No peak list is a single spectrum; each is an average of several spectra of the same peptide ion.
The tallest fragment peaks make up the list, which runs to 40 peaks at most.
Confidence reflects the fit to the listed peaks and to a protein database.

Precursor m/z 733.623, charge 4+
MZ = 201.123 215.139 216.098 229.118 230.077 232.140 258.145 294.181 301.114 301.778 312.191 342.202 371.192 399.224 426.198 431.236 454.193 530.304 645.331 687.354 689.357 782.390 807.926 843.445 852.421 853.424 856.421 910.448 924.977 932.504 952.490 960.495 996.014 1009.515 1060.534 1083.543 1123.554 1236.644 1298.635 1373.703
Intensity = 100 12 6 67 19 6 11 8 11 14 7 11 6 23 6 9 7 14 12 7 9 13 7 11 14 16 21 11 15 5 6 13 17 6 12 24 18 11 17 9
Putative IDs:
1) DLIGIDNAEAAYAIQHINVQHDVAQGR 99%
Modified residues: none; Formula: C126H199N39O42; Calculated mass: 2930.4635 Da; Bond coverage: 19 of 26; From protein: 2-keto-4-pentenoate hydratase (mhpD, P77608); Position in protein: 28-54; Protein's organism: Escherichia coli
Peak assignments: 201.123 (a_2); 229.118 (b_2); 230.077 (int(DN)); 232.140 (y_2); 301.114 (int(DNA)); 342.202 (b_3); 399.224 (b_4); 431.236 (y_4); 530.304 (y_5); 645.331 (y_6); 687.354 (y_12++); 782.390 (y_7); 807.926 (y_14++); 843.445 (y_15++); 910.448 (y_8); 924.977 (y_16++); 960.495 (y_17++); 996.014 (y_18++); 1009.515 (y_9); 1060.534 (y_19++); 1123.554 (y_10); 1236.644 (y_11); 1373.703 (y_12)

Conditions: Source species: Escherichia coli. The spectra were recorded with HCD fragmentation.